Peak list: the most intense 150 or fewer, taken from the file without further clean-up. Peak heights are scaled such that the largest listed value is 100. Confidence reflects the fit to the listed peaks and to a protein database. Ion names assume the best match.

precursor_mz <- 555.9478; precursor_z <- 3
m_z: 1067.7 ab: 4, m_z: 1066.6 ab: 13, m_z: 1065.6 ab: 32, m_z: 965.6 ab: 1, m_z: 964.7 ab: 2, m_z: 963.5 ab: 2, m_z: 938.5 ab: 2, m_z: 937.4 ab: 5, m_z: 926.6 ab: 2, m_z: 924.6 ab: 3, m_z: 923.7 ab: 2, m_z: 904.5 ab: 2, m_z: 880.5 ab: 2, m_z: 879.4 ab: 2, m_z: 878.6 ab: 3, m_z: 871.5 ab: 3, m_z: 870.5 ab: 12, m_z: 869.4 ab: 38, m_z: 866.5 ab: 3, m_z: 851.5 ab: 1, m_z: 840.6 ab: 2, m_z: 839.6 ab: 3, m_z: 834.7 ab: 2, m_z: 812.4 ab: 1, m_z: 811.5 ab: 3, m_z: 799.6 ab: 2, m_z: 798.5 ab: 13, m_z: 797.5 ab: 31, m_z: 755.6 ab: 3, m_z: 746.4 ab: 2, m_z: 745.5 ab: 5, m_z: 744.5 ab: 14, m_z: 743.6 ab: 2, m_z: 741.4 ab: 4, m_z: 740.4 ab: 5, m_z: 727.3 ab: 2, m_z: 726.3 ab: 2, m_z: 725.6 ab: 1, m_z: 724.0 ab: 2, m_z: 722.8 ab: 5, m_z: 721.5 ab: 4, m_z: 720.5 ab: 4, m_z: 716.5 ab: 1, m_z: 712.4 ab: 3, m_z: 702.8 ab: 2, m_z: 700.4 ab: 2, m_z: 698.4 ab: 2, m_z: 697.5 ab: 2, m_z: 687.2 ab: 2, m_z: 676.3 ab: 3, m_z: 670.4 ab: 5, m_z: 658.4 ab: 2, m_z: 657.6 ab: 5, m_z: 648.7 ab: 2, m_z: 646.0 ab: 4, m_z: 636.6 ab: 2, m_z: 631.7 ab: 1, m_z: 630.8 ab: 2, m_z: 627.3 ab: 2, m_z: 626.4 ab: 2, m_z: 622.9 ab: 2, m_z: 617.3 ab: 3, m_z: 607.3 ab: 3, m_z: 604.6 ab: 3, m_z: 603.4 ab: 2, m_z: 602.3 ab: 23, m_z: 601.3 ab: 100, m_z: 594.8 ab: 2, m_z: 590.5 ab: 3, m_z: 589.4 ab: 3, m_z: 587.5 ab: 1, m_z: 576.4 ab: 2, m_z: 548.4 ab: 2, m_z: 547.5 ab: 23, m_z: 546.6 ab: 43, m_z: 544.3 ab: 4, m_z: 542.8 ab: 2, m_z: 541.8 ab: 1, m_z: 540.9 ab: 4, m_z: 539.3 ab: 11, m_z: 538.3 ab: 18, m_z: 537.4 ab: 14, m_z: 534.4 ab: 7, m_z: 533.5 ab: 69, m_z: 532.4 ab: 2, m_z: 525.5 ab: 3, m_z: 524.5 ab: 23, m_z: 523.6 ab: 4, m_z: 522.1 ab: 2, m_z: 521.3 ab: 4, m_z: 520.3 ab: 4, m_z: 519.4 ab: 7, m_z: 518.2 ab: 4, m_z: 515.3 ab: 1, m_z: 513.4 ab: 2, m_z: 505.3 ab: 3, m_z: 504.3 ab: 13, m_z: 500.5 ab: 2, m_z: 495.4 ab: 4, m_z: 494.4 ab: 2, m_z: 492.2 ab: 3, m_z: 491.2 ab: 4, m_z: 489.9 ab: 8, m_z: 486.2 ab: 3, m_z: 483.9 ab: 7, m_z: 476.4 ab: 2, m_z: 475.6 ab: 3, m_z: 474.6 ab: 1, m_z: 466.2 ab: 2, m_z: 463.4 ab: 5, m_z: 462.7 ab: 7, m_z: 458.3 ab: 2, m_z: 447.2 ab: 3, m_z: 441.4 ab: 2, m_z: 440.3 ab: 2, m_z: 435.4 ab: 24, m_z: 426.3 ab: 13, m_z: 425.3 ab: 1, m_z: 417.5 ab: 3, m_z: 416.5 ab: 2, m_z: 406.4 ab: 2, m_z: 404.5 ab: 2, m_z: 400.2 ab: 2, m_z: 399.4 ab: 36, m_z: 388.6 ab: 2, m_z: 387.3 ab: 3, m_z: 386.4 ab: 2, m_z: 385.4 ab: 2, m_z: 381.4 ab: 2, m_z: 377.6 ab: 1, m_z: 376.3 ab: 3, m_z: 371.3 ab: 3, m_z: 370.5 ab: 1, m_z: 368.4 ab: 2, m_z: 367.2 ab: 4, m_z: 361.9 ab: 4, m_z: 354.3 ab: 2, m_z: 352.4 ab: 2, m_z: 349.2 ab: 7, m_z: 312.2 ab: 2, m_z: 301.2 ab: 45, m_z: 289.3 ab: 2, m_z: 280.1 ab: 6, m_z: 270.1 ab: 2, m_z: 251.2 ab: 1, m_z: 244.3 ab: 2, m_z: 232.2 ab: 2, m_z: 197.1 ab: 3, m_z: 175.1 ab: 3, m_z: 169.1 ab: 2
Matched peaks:
- 175.1: y1 +R
- 376.3: y3 +SN
- 447.2: y4 +A
- 504.3: y5 +G
- 601.3: y6 +P
- 301.2: y6²⁺
- 797.5: y8 +PV
- 399.4: y8²⁺
- 740.4: b10
- 869.4: b11 +E
- 435.4: b11²⁺
- 1065.6: b13 +PV
- 533.5: b13²⁺
- 426.3: b11-H2O²⁺
- 524.5: b13-H2O²⁺
- 505.3: y5 M+1
- 602.3: y6 M+1
- 798.5: y8 M+1
- 870.5: b11 M+1
- 1066.6: b13 M+1
Call: KGGGGTGPGAEPVPGASNR
ID confidence: near certain
Mods: none
Formula: C68H112N24O25
Calculated monoisotopic mass: 1664.8230 Da
Error: -0.9 ppm
Explained intensity: 52%
Bonds covered: 7 of 18
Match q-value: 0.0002
Species: Rattus norvegicus
Observed mass: 1664.822 Da

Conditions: The sample derives from Rattus norvegicus. Sample conditions: strain: Brown Norway; material: retina. Enzymatic digestion was performed using trypsin. The mass spectrometer used for acquisition was LTQ Orbitrap Velos. MS2 resolution: low (0.5 m/z tolerance).